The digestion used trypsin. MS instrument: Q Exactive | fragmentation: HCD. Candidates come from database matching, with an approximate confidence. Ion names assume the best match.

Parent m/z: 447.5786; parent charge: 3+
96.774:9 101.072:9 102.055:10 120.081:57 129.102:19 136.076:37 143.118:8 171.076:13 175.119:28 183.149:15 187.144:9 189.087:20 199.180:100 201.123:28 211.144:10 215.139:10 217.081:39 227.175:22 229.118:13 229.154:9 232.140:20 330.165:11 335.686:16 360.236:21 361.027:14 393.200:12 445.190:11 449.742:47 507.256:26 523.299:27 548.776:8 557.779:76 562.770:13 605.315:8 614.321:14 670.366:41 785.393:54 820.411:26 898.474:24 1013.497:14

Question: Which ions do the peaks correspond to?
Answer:
175.12 y1+ +R
232.14 y2+ +G
360.24 y3+ +K
523.30 y4+ +Y
670.37 y5+ +F
335.69 y5++
785.39 y6+ +D
393.20 y6++
898.47 y7+ +L
449.74 y7++
1013.50 y8+ +D
507.26 y8++
557.78 y9++ +T
614.32 y10++ +L
227.18 b2+ +LL
548.78 y9-H2O++
605.32 y10-H2O++
199.18 a2+
187.14 int. LT-CO
189.09 int. TD-CO
201.12 int. DL-CO
215.14 int. LT
217.08 int. TD
229.12 int. DL
330.17 int. LTD
445.19 int. TDLD
120.08 immonium F
136.08 immonium Y

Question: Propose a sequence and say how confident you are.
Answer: LLTDLDFYKGR
Match confidence: 0.99

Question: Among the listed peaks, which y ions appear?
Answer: y1, y2, y3, y4, y5, y6, y7, y8, y9 and y10.

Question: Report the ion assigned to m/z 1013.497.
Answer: m/z 1013.497, ion y8+, the last 8 residues (DLDFYKGR), charge 1+.

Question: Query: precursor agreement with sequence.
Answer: Expected m/z 447.5785; deviation +0.3 ppm.